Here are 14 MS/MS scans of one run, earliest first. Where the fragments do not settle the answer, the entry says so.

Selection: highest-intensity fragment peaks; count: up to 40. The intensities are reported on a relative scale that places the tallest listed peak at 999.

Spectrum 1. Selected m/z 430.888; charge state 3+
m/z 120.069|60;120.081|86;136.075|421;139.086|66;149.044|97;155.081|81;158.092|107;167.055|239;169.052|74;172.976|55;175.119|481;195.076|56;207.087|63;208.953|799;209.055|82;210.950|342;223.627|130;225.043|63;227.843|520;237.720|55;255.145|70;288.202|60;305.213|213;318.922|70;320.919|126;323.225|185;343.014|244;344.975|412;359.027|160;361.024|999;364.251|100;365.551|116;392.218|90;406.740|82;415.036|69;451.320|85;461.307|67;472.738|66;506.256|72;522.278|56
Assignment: not identified

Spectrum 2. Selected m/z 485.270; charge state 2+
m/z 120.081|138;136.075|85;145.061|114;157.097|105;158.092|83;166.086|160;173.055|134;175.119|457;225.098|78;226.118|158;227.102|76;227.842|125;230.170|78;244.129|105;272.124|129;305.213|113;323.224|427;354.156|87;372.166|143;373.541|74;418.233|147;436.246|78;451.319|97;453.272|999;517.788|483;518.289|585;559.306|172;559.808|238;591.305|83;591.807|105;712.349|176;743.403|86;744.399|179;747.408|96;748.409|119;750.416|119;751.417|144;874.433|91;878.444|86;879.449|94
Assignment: unassigned

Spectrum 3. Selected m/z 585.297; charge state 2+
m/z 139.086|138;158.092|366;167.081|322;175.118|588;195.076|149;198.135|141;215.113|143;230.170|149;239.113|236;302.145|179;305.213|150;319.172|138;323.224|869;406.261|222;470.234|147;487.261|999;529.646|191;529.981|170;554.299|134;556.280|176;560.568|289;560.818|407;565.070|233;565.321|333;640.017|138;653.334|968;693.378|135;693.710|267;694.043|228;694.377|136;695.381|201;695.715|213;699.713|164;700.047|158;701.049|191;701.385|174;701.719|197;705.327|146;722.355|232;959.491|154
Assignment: no reliable match

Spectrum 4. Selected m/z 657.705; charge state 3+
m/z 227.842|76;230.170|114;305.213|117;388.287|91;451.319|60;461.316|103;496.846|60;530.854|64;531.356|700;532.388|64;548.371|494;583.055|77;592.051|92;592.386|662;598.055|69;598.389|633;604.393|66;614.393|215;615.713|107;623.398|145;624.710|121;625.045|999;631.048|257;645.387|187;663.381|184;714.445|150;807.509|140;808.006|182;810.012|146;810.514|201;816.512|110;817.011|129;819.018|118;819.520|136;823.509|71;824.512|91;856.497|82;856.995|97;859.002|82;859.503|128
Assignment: (tmtpro)-RVK(tmtpro)S(ph)PS(ph)PK(tmtpro)
Chance of being right: 75%
Peak annotations: 451.319 is y1, 548.371 is y2, 461.316 is b1, 496.846 is b3²⁺, 531.356 is y2-NH3, 714.445 is y4-H3PO4, 663.381 is b6-H3PO4²⁺, 532.388 is a2, 625.045 is precursor-H3PO4³⁺, 305.213 is cleaved tag

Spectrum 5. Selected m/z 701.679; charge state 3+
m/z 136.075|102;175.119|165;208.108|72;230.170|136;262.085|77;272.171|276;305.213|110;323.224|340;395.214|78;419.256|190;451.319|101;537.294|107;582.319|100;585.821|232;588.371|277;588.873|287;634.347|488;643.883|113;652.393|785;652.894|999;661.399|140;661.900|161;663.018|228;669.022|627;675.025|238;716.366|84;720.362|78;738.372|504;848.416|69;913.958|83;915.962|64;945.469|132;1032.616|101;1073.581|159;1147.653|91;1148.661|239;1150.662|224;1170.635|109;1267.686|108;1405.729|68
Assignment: not identified

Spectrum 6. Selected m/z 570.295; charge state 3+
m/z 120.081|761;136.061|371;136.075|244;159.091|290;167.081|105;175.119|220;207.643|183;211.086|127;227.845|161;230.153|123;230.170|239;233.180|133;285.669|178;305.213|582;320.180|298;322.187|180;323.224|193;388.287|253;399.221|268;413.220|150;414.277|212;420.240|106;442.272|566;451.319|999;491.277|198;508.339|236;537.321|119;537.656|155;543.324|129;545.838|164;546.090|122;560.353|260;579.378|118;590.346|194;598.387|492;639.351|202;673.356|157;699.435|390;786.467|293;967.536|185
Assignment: (tmtpro)-HQS(ph)WSTFK(tmtpro)
Chance of being right: 98%
Peak annotations: 451.319 is y1, 598.387 is y2, 699.435 is y3, 786.467 is y4, 442.272 is b1, 285.669 is b2²⁺, 639.351 is b3-H3PO4, 320.180 is b3-H3PO4²⁺, 413.220 is b4-H3PO4²⁺, 414.277 is a1, 120.081 is F immonium, 159.091 is W immonium, 305.213 is cleaved tag

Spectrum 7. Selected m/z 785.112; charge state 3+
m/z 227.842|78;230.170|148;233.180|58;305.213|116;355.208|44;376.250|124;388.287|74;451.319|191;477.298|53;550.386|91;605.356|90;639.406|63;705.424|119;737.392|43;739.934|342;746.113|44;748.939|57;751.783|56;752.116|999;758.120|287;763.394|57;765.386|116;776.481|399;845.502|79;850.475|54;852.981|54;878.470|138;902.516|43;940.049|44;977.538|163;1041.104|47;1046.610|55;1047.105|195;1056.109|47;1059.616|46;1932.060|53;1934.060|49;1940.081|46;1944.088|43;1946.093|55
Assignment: unknown

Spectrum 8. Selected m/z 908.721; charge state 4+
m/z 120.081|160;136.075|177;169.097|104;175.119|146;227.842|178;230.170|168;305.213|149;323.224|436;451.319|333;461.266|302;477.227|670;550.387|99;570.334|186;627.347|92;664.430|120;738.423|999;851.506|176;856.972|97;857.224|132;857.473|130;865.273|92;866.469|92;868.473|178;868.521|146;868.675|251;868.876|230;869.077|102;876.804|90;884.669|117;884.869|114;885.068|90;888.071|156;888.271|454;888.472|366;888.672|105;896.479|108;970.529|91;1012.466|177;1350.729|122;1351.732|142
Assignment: unidentified

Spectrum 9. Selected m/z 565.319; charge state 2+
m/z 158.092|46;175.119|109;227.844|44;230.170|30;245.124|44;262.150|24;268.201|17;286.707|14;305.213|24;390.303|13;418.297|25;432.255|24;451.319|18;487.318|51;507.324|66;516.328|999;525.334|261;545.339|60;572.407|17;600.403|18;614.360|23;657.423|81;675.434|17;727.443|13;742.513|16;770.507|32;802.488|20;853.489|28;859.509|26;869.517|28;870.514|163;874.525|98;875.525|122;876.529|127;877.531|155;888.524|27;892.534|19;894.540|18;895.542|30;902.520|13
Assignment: (tmtpro)-LS(ph)LGLSR
Chance of being right: 50%
Could also be: (tmtpro)-IS(ph)LGISR (50%)
Mass alone cannot separate the I and L versions.
Peak annotations for the leading candidate: 175.119 is y1, 262.150 is y2, 432.255 is y4, 545.339 is y5, 418.297 is b1, 158.092 is y1-NH3, 245.124 is y2-NH3, 614.360 is y6-H3PO4, 487.318 is b2-H3PO4, 600.403 is b3-H3PO4, 657.423 is b4-H3PO4, 770.507 is b5-H3PO4, 390.303 is a1, 516.328 is precursor-H3PO4²⁺, 305.213 is cleaved tag

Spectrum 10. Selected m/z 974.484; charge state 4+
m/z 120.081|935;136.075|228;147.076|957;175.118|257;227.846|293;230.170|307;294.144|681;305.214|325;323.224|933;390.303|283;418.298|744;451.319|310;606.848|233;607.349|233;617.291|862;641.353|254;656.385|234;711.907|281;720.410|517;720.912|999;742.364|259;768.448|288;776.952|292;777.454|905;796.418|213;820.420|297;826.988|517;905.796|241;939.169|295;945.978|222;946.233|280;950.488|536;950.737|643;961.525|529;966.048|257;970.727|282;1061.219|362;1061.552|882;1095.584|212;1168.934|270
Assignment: no peptide assigned

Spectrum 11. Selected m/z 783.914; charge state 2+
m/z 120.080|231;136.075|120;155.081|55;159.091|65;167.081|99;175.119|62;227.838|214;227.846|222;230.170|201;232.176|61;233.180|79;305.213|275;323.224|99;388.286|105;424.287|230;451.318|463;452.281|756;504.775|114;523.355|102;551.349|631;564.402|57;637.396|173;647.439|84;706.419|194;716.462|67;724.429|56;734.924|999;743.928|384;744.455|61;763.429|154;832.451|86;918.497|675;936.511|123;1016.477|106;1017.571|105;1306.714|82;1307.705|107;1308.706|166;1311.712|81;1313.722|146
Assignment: (tmtpro)-FVPDS(ph)WK(tmtpro)
Chance of being right: 85%
Peak annotations: 451.318 is y1, 637.396 is y2, 1016.477 is y5, 452.281 is b1, 551.349 is b2, 763.429 is b4, 706.419 is y3-H3PO4, 918.497 is y5-H3PO4, 1017.571 is y6-H3PO4, 832.451 is b5-H3PO4, 424.287 is a1, 523.355 is a2, 734.924 is precursor-H3PO4²⁺, 120.080 is F immonium, 159.091 is W immonium, 305.213 is cleaved tag

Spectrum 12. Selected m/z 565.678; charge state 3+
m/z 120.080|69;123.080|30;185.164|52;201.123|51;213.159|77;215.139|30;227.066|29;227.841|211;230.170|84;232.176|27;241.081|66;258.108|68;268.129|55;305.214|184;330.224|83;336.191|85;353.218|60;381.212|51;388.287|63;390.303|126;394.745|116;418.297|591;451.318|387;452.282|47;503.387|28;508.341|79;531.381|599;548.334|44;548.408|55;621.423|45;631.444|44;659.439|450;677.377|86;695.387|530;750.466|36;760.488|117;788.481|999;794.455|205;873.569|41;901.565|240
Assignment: (tmtpro)-LLQELVEDK(tmtpro)
Chance of being right: 95%
Peak annotations: 451.318 is y1, 695.387 is y3, 794.455 is y4, 418.297 is b1, 531.381 is b2, 659.439 is b3, 788.481 is b4, 901.565 is b5, 548.334 is y2-H2O, 677.377 is y3-H2O, 390.303 is a1, 503.387 is a2, 631.444 is a3, 760.488 is a4, 873.569 is a5, 185.164 is int LV-CO, 213.159 is int LV, 258.108 is int QE, 305.214 is cleaved tag

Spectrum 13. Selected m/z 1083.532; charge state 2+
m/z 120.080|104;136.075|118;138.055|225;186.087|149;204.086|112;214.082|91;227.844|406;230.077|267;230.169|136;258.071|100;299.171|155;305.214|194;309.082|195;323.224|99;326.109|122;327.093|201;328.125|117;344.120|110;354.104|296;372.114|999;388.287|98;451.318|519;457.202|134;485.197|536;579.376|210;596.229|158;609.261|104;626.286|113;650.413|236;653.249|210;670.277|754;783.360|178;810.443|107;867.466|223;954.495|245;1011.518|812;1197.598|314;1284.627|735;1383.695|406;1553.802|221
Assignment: unassigned

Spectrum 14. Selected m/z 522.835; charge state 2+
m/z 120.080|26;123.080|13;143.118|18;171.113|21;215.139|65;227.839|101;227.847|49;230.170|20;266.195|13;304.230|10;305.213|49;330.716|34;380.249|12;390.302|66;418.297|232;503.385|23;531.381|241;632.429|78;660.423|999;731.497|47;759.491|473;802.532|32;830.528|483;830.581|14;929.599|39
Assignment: (tmtpro)-LLEVAVP
Chance of being right: 85%
Peak annotations: 215.139 is y2, 418.297 is b1, 531.381 is b2, 660.423 is b3, 759.491 is b4, 830.528 is b5, 929.599 is b6, 390.302 is a1, 503.385 is a2, 632.429 is a3, 731.497 is a4, 802.532 is a5, 143.118 is int VA-CO, 171.113 is int VA, 305.213 is cleaved tag

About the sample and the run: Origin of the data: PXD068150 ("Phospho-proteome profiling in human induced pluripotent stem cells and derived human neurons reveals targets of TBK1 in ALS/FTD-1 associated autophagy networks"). This sample is of Homo sapiens origin. Sample details: method: TMTpro 18-plex, Orbitrap HCD MS2. The enzyme used for digestion was trypsin. Peptides were fragmented with HCD.